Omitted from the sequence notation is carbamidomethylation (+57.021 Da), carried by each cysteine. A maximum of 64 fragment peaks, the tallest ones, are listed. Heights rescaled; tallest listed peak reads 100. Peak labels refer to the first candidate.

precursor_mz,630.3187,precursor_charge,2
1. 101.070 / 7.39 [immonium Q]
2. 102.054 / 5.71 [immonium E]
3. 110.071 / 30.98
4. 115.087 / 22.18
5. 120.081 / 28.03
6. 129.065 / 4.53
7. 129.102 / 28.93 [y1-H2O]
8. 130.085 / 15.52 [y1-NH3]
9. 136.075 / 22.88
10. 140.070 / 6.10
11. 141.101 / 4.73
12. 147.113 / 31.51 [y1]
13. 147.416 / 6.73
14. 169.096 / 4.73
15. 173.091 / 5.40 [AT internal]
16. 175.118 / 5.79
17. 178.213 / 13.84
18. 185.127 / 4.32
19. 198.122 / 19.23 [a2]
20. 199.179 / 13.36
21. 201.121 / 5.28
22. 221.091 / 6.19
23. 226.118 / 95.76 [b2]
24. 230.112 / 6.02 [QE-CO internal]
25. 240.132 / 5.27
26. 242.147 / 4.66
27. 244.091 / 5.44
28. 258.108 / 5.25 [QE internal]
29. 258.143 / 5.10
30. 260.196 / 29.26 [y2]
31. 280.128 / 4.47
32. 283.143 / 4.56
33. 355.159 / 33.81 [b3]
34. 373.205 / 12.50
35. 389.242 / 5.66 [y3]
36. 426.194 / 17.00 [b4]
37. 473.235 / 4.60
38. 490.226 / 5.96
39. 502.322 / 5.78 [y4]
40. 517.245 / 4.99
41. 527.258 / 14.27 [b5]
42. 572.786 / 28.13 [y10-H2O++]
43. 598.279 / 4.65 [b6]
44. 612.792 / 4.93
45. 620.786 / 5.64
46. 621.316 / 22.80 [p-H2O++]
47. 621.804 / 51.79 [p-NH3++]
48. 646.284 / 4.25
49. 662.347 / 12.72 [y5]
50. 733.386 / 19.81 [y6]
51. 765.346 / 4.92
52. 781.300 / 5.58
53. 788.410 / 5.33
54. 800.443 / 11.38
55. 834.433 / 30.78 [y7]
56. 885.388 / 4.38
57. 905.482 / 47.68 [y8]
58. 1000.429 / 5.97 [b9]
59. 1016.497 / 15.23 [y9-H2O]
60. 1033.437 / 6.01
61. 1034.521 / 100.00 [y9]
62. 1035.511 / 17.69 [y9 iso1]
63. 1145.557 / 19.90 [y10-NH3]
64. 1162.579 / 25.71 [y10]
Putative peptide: PQEATACLELK
P(correct): 99%
Could also be: none found
PTMs: only the fixed ones
Formula: C53H90N14O19S
Calculated monoisotopic mass: 1258.6227 Da
Error: +0.1 ppm
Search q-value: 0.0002
Neutral mass: 1258.623 Da

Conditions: Conditions of this sample: run type: standard; material: synthetic tryptic peptide pool. MS instrument: Orbitrap Fusion ETD | fragmentation: HCD. Origin: chemical peptide synthesis.